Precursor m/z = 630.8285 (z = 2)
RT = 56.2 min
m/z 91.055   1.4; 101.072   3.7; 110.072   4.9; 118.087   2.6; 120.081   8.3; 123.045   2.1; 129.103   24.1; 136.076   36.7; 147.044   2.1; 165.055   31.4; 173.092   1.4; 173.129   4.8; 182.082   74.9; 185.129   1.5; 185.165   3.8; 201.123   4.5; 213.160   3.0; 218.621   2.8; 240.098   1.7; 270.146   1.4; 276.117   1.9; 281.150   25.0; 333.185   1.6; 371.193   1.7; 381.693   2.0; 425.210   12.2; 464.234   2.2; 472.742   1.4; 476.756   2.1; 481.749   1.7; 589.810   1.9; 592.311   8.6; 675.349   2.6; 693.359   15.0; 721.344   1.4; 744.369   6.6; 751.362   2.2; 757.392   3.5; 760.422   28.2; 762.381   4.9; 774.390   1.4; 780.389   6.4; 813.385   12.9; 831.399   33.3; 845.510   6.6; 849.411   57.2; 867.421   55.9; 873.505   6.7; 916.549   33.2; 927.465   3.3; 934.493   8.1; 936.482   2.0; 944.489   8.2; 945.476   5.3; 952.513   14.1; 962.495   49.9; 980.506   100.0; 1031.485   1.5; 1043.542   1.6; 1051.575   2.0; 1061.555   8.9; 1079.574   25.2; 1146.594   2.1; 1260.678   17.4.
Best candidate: KTFSQTSSLVY
Conf.: confident, 99%
Also possible: none in contention
Modifications: none
Molecular formula: C57H89N13O19
Calculated mass: 1259.6398 Da
Mass error: +2.1 ppm
Matched intensity: 66%
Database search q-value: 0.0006
Source protein: Zinc finger protein 845 (ZNF845, Q96IR2)
Species: Homo sapiens
Order not shown by the fragments: K1-Q5
Fragment assignments: 182.082 y1, 281.150 y2, 592.311 b5, 693.359 b6, 780.389 b7, 867.421 b8, 980.506 b9, 1079.574 b10, 675.349 b6-H2O, 762.381 b7-H2O, 381.693 b7-H2O(2+), 849.411 b8-H2O, 425.210 b8-H2O(2+), 962.495 b9-H2O, 481.749 b9-H2O(2+), 1061.555 b10-H2O, 952.513 a9, 1051.575 a10, 173.129 int(SL-CO), 185.165 int(LV-CO), 201.123 int(SL), 213.160 int(LV), 276.117 int(TSS), 101.072 Q immonium, 120.081 F immonium, 136.076 Y immonium

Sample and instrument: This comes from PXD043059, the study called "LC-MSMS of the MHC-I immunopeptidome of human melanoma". The sample under study is from Homo sapiens. Sample details: extract: MHC class I immunoprecipitated peptides. Was there a digestion step? No, the peptides were measured without protease treatment. The data come from orbitrap.